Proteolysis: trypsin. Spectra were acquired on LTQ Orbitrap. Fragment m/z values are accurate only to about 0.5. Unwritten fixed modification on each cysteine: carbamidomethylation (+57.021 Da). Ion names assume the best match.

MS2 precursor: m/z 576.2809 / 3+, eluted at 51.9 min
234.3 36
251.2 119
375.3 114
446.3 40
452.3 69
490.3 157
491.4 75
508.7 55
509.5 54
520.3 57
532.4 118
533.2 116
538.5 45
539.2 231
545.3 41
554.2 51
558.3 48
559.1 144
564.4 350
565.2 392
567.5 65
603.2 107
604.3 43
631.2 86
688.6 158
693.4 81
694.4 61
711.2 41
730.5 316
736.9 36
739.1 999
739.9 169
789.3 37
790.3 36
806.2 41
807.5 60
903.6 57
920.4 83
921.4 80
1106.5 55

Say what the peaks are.
y3 at 375.3, y4 at 490.3, y5 at 603.2, y7 at 903.6, y7++ at 452.3, y8++ at 508.7, y10++ at 631.2, y11++ at 688.6, y12++ at 739.1, y13++ at 807.5, b2 at 251.2, b4++ at 234.3, b6 at 711.2, b6-H2O at 693.4, b9-H2O at 1106.5, y9-H2O++ or b5-H2O at 564.4, y5 isotope at 604.3

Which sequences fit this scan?
LHTDDELNWLDHGR(+6.02)
ID confidence: 0.99